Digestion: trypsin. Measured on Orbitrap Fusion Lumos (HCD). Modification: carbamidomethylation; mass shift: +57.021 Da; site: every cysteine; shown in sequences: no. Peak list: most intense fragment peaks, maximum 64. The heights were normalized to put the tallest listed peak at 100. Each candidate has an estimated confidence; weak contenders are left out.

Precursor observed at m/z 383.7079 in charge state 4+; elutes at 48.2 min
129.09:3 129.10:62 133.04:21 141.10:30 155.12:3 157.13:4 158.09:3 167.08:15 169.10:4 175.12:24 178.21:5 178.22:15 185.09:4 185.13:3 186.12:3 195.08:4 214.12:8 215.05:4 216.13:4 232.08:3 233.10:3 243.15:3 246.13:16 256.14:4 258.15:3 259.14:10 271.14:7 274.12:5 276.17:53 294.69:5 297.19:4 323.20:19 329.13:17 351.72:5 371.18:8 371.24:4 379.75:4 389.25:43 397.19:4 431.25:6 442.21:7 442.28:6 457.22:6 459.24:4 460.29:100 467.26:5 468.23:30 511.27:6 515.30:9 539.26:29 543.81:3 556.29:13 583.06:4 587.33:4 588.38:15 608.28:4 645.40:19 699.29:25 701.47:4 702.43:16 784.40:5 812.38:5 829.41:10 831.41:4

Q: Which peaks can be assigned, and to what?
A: 175.12 (y1 +R) | 276.17 (y2 +T) | 389.25 (y3 +L) | 460.29 (y4 +A) | 702.43 (y5 +K[+114.0429]) | 351.72 (y5^2+) | 158.09 (y1-NH3) | 258.15 (y2-H2O) | 259.14 (y2-NH3) | 371.24 (y3-H2O) | 186.12 (y3-H2O^2+) | 442.28 (y4-H2O) | 371.18 (b3-H2O) | 468.23 (b4-H2O) | 539.26 (b5-H2O) | 699.29 (b6-H2O) | 812.38 (b7-H2O) | 233.10 (a2) | 511.27 (parent^3+) | 141.10 (PA-CO internal) | 157.13 (AL-CO internal) | 169.10 (PA internal) | 185.13 (AL internal) | 232.08 (AC internal) | 246.13 (CI-CO internal) | 274.12 (CI internal) | 297.19 (KPA internal) | 329.13 (PAC internal) | 442.21 (PACI internal) | 457.22 (KPAC internal) | 133.04 (immonium C(cam))

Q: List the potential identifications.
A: EMKPACIK[+114.0429]ALTR [high]